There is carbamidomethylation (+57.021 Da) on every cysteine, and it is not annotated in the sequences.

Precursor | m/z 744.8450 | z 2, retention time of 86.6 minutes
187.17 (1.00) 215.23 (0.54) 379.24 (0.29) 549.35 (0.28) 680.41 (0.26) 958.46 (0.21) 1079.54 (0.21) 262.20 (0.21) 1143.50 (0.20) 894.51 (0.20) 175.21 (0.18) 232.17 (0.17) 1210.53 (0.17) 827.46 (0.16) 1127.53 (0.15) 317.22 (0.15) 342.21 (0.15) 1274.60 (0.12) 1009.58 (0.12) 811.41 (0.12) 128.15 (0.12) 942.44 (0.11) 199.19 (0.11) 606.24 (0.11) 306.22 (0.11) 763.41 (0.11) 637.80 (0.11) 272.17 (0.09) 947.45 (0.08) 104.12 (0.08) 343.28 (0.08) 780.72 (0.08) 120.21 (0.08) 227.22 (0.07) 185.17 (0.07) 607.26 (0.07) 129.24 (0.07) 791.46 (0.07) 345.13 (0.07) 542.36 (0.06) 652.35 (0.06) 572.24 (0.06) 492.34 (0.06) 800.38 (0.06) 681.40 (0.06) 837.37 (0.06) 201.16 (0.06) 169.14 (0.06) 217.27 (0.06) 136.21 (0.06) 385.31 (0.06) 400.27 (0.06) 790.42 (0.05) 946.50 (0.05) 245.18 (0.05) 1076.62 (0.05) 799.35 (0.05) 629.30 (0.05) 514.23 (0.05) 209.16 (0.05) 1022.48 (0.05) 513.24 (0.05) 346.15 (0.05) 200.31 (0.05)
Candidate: TLMGQMM(ox)MGIFGR [moderate, 70%] or TLMGQM(ox)MMGIFGR [very weak, 25%]
Fragment annotation (best match): 187.17 a2 | 215.23 b2 | 379.24 y3 | 549.35 y5 | 680.41 y6 | 958.46 y8 | 1143.50 y10 | 175.21 y1 | 232.17 y2 | 827.46 y7 | 1274.60 y11 | 637.80 y11^2 | 104.12 immonium M | 120.21 immonium F | 791.46 b7-18 | 572.24 y10^2 | 492.34 y4 | 681.40 y6 iso1 | 385.31 b4-18 | 514.23 b5-17 | 513.24 b5-18

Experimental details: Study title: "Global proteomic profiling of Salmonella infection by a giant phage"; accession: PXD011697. This sample is of Salmonella phage SPN3US origin. Sample conditions: material: cells; medium: M9CA medium with glucose. Proteolytic enzyme: trypsin. The instrument in this experiment was Orbitrap Fusion Lumos. Low-resolution MS/MS; allow 0.5 m/z on fragment masses.